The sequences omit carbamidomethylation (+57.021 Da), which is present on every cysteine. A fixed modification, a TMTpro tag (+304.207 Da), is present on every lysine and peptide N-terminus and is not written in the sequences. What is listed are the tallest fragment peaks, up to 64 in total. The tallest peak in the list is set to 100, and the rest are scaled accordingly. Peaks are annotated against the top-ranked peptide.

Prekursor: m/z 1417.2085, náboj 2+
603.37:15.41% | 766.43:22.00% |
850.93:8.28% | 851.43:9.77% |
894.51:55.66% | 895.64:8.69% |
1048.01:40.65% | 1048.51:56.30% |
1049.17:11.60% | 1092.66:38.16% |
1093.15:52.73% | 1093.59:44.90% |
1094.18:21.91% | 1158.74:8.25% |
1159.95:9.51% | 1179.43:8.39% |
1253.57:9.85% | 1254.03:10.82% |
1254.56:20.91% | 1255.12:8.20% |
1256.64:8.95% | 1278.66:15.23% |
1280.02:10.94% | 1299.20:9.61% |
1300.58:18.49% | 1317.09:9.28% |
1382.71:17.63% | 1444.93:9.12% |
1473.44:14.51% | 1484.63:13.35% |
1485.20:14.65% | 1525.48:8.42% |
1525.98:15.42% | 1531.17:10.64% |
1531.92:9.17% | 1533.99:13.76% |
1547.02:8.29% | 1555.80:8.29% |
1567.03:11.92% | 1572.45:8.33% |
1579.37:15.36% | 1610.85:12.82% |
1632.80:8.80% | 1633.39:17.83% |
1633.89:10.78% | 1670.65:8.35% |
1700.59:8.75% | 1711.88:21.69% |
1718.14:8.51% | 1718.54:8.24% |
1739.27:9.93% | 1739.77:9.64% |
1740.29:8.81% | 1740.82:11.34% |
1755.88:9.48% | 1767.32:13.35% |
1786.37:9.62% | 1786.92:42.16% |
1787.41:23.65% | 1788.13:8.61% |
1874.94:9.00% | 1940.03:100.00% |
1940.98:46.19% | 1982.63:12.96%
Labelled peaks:
| m/z | ion |
|---|---|
| 603.37 | b3 |
| 766.43 | b4 |
| 894.51 | b5 |
| 895.64 | b5 M+1 |
| 1278.66 | y11 |
| 1555.80 | b11 |
| 1610.85 | y14 |
| 1711.88 | y15 |
| 1755.88 | b13 |
| 1940.03 | y17 |
| 1940.98 | y17 M+1 |
Top candidate: ANLYQPMTGFQVTWAEVTTESR [0.90]
PTMs: only the fixed ones
Calculated monoisotopic mass: 2832.4077 Da
Precursor error: -1.9 ppm
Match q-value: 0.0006

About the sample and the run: The origin of the sample is Macaca mulatta. Recorded for this sample: run type: fraction series; material: seminal fluid; mixed conditions: pre-THC, moderate THC, heavy THC and post-discontinuation samples plus pooled reference. The digesting enzyme was trypsin. Mass spectrometer used: Orbitrap Fusion. Fragment tolerance: 0.5 m/z.